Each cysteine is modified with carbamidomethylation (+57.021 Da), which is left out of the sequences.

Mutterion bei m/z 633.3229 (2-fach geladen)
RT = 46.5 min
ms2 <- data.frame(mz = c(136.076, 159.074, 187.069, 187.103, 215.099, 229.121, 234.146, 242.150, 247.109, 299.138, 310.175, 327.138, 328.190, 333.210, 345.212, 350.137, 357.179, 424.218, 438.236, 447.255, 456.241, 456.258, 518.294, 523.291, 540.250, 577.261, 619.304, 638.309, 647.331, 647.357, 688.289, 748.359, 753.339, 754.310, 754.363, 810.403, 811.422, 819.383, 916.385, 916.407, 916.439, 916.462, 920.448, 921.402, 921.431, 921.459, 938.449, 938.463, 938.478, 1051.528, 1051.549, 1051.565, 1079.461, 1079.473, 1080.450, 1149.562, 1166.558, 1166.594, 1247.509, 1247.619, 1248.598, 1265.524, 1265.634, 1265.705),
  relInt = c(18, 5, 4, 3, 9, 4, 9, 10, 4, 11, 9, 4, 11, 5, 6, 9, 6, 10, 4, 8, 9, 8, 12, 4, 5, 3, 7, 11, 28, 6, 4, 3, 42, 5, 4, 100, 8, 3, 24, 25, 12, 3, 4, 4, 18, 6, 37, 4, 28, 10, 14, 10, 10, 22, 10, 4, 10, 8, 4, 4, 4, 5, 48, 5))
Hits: {"VDIQYEANVSK": "99%"}
Elemental formula: C55H88N14O20; Precursor mass error: +1.0 ppm; Explained intensity: 50%; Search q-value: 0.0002; Protein match: Merlin/moesin/ezrin/radixin (D915_005937, A0A4E0RBC1); Residues: 436-446; Species: Fasciola hepatica
Ions assigned: y2 at 234.146, y3 at 333.210, y4 at 447.255, y5 at 518.294, y6 at 647.331, y7 at 810.403, y8 at 938.463, y9 at 1051.549, y10 at 1166.558, b2 at 215.099, b3 at 328.190, b4 at 456.241, b5 at 619.304, b6 at 748.359, b7 at 819.383, y8-H2O at 920.448, y8-NH3 at 921.431, y10-NH3 at 1149.562, b3-H2O at 310.175, b4-H2O at 438.236, b8-NH3 at 916.407, parent at 1265.634, int IQ at 242.150, imm(Y) at 136.076

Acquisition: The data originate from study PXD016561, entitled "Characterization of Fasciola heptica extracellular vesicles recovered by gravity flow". This one is from Fasciola hepatica. Conditions of this sample: material: extracellular vesicles from excretory-secretory products; time: adult stage, 5 h culture; extract: gravity flow dialysis isolation. Proteolytic enzyme: trypsin.